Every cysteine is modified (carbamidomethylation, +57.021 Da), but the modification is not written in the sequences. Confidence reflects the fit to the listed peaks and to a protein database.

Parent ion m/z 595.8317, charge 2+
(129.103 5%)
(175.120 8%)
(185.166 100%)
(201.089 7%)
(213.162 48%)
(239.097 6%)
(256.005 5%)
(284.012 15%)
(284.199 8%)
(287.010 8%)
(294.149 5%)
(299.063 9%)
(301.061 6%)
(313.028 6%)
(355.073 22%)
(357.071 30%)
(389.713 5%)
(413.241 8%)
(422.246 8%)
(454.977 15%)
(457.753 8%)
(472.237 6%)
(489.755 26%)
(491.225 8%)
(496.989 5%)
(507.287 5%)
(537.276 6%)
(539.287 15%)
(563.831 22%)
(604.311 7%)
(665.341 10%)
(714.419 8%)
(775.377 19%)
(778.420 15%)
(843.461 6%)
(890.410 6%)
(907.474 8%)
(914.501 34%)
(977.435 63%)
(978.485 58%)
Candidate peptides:
- IVAELQDKM(ox)K	99%
PTMs: oxidation on M9
Molecular formula: C51H91N13O17S
Calculated monoisotopic mass: 1189.6377 Da
Precursor error: +9.4 ppm
Explained intensity: 63%
Bonds covered: 8 of 9
Protein match: von Willebrand factor A domain-containing protein 5A (VWA5A, O00534)
Taxon: Homo sapiens
Ion assignments: 129.103: y1-H2O, 185.166: a2, 201.089: int. AE, 213.162: b2, 284.199: b3, 294.149: y2, 389.713: y6 2+, 413.241: b4, 422.246: y3, 457.753: y8-CH4SO 2+, 489.755: y8 2+, 507.287: y9-CH4SO 2+, 537.276: y4, 539.287: y9 2+, 563.831: precursor-CH4SO 2+, 665.341: y5, 714.419: y6-CH4SO, 778.420: y6, 843.461: y7-CH4SO, 907.474: y7, 914.501: y8-CH4SO, 978.485: y8

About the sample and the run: This one is from Homo sapiens. Cleavage enzyme: trypsin. The method of fragmentation was HCD.